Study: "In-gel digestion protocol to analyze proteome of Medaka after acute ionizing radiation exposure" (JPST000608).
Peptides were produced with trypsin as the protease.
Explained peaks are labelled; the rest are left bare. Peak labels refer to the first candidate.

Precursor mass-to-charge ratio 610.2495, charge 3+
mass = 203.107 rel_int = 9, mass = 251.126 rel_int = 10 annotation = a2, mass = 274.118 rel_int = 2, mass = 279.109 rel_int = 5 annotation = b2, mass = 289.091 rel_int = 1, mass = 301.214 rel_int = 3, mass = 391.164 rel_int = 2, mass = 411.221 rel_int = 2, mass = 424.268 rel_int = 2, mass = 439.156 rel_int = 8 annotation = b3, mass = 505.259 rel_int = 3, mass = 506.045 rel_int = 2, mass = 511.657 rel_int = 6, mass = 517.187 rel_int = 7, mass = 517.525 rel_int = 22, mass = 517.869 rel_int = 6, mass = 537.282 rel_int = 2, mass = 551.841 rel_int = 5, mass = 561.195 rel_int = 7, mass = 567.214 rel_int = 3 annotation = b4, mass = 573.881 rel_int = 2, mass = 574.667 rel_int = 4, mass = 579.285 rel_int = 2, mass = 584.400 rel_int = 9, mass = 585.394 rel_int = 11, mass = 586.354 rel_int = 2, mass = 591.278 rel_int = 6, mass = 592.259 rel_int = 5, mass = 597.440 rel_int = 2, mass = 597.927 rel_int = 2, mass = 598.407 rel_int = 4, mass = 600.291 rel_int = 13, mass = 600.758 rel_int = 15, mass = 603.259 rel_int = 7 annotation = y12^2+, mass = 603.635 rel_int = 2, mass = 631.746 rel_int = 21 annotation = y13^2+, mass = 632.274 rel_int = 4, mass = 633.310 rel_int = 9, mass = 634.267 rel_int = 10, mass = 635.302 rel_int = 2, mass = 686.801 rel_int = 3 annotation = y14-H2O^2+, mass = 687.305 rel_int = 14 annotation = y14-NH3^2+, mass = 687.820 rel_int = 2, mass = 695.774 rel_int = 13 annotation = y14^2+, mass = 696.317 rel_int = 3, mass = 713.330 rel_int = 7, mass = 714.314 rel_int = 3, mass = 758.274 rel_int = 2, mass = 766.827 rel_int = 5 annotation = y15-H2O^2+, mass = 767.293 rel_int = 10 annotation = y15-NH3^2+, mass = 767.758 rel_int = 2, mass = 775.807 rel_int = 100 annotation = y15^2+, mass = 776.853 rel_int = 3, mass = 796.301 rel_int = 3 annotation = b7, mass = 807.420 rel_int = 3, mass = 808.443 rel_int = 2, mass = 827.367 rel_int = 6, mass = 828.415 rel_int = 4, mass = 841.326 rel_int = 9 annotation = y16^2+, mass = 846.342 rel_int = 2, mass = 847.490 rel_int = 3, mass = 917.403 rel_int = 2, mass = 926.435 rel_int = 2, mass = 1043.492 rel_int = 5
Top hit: FMC[+57.0215]QGGDFTNHDGTGGK [leaning, 70%]